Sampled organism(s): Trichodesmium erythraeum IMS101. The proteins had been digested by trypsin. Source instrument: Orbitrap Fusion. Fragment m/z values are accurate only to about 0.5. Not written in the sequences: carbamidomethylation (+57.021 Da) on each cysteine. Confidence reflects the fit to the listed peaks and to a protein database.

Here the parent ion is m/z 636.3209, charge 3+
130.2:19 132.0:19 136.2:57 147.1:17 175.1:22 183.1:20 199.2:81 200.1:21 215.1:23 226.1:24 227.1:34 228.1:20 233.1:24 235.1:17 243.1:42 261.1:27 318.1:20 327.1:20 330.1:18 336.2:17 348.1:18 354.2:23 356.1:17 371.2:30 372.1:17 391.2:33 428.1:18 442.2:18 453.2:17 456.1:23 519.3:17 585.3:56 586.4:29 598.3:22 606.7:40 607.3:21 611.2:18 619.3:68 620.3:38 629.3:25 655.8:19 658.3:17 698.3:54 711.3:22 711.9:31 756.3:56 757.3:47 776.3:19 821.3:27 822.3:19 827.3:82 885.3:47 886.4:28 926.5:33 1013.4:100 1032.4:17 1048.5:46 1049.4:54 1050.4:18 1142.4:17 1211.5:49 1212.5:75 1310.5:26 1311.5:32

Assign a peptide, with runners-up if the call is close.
{"LLNQQVYYEHGGNPFK": "very strong"}

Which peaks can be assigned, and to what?
y1 147.1, y3 391.2, y6 619.3, y7 756.3, y8 885.3, y9 1048.5, y10 1211.5, y10^2 606.7, y11 1310.5, y11^2 655.8, b2 227.1, b4^2 235.1, a2 199.2, immonium Y 136.2, y8 13C 886.4

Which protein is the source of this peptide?
DUF1156 domain-containing protein (Tery_3117, Q10ZS4), residues 19 to 34; it is shared, with other genes numbering 1.

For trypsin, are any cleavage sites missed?
It has none.